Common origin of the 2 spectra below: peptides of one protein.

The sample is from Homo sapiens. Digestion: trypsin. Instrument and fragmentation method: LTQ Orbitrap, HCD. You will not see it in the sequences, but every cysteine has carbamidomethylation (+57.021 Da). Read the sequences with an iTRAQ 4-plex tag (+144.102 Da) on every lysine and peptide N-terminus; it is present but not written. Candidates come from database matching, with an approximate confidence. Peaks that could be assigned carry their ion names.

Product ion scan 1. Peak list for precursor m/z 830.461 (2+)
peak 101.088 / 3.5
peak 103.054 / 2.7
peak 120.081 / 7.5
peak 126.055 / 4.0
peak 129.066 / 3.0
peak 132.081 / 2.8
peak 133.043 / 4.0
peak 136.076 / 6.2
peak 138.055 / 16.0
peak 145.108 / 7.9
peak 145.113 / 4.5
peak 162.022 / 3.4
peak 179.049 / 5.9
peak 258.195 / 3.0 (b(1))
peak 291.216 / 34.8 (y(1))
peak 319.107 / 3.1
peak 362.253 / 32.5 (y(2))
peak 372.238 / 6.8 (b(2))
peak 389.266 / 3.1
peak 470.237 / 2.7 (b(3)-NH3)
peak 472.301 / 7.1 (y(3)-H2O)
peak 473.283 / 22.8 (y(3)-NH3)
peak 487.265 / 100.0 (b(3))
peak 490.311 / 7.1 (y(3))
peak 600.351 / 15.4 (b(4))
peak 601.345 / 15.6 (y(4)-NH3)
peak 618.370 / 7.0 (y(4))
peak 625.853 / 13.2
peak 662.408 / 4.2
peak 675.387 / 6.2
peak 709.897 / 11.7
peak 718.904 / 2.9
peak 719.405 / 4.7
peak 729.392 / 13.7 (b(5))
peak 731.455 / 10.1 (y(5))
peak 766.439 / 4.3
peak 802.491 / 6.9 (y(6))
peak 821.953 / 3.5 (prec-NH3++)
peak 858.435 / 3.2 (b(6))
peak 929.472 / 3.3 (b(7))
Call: LNDLEEALQQAK
Confidence in the match: 99%

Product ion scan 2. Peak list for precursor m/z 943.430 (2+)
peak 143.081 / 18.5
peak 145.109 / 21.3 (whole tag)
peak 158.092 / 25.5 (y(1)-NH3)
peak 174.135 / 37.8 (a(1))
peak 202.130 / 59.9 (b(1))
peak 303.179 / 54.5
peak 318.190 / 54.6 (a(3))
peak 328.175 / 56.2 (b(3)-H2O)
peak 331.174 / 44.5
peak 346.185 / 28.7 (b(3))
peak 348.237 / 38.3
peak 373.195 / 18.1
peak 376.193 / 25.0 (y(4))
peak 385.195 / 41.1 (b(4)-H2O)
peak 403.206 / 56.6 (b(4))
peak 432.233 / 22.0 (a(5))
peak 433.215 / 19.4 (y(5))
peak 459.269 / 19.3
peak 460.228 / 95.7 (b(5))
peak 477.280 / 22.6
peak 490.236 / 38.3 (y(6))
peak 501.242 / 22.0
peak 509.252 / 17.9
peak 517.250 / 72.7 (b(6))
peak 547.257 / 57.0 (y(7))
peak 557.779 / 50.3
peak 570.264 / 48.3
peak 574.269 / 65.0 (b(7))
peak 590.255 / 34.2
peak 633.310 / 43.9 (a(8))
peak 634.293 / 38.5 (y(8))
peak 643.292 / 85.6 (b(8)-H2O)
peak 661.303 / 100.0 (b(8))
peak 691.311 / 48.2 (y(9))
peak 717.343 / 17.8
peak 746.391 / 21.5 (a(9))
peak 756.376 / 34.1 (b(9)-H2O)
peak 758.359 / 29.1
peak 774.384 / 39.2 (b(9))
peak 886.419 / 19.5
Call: GGSGGGGSISGGGYGSGGGSGGR
Confidence in the match: 99%

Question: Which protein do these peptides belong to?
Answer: Keratin, type II cytoskeletal 2 epidermal (KRT2, P35908).

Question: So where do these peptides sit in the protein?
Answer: LNDLEEALQQAK (442-453), GGSGGGGSISGGGYGSGGGSGGR (550-572).

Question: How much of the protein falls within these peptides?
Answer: They account for 35 of the protein's 639 residues (5%).